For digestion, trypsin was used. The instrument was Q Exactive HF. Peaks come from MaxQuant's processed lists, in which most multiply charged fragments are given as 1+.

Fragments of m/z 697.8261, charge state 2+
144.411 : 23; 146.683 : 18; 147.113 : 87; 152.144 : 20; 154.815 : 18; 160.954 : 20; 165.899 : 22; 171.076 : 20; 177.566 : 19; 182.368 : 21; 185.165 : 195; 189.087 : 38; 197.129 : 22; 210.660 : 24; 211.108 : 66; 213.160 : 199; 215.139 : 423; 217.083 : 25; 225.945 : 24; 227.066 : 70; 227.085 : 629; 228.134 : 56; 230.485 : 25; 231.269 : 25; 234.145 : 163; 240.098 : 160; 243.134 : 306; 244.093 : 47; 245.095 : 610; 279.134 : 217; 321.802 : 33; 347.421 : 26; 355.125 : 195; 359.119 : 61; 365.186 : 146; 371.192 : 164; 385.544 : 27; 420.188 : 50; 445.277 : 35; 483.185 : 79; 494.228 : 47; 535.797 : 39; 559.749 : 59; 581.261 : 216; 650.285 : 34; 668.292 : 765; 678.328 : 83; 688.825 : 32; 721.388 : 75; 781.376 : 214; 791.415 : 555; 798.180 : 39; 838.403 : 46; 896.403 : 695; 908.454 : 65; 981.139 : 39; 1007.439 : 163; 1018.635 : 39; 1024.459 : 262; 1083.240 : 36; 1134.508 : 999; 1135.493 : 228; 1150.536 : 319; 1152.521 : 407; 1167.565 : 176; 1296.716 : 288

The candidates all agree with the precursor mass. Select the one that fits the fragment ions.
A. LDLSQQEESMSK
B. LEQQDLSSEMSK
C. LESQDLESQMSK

Option: B; peptide: LEQQDLSSEMSK.

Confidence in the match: confident, 99%
What each peak is:
y1	147.113
internal SE-CO	189.087
a2	215.139
internal SE	217.083
y2	234.145
b2	243.134
internal QD	244.093
y3	365.186
b3	371.192
y4	494.228
y5	581.261
y6-H2O	650.285
y6	668.292
precursor-H2O++	688.825
y7	781.376
y8	896.403
y9-NH3	1007.439
y9	1024.459
y10-H2O	1134.508
y10-NH3	1135.493
y10	1152.521